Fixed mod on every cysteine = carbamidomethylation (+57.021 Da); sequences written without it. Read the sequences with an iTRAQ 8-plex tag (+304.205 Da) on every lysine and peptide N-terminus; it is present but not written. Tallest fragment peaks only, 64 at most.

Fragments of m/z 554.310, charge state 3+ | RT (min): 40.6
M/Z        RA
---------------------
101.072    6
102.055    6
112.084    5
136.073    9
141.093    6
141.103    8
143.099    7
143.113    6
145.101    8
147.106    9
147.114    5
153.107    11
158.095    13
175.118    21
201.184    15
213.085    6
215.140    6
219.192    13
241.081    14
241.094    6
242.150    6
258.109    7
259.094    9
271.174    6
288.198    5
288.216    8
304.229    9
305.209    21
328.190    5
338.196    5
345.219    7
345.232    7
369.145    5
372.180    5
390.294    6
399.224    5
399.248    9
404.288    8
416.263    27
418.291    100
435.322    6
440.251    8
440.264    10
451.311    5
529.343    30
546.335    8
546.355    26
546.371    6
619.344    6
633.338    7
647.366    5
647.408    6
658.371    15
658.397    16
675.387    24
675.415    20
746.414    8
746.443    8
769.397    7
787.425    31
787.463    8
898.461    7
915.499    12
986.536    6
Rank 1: LQEAQEELAGLR - 0.99
Monoisotopic mass: 1659.9099 Da
Explained intensity: 57%
Cleavages seen: 11 of 11
Protein match: CAP-Gly domain containing linker protein 2 (CLIP2, A0ABI8A3S8)
Location: 973-984
Annotated peaks: imm. Q = 101.07, imm. E = 102.06, y1-NH3 = 158.10, y1 = 175.12, EE-H2O internal = 241.08, LAG internal = 242.15, QE internal = 258.11, EE internal = 259.09, y2-NH3 = 271.17, y2 = 288.20, y3 = 345.22, a1 = 390.29, y4 = 416.26, b1 = 418.29, y5 = 529.34, b2 = 546.36, a3 = 647.41, b3-NH3 = 658.37, y6 = 658.40, b3 = 675.39, b4 = 746.44, y7 = 787.43, y8-NH3 = 898.46, y8 = 915.50, y9 = 986.54

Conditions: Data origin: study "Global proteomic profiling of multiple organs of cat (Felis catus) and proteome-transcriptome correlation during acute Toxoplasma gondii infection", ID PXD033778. The analysed material came from Felis catus. Conditions of this sample: time: 7 days post-infection. The digesting enzyme was trypsin. The experiment used TripleTOF 5600 as its mass spectrometer.